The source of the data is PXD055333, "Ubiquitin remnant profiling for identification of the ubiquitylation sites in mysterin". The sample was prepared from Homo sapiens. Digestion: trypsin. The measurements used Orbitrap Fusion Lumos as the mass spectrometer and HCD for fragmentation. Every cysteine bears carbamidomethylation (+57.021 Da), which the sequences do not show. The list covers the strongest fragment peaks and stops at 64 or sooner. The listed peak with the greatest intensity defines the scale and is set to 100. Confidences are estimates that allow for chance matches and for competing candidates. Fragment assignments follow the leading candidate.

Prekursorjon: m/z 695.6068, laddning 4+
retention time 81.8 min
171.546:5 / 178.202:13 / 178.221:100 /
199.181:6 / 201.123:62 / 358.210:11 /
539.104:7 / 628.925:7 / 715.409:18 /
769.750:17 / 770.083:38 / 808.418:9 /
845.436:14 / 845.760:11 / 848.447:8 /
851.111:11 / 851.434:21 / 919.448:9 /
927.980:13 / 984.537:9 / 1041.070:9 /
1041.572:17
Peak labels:
715.41 y7
358.21 y7^2
927.98 y15^2
984.54 y16^2
1041.07 y17^2
769.75 y19^3
851.11 y21^3
851.43 b13^2
201.12 a2
770.08 y19^3 13C
1041.57 y17^2 13C
Best match: DIEDPELIIK[GG]HFHEAYPGSVVTR, probability 90%
Molecular formula: C125H191N33O39
Backbone bonds with an ion: 7 of 22
Organism: Homo sapiens
Residues the ladder does not order: D1-I2, E3-D4, P5-E6, I9-H13, E14-Y16, P17-R23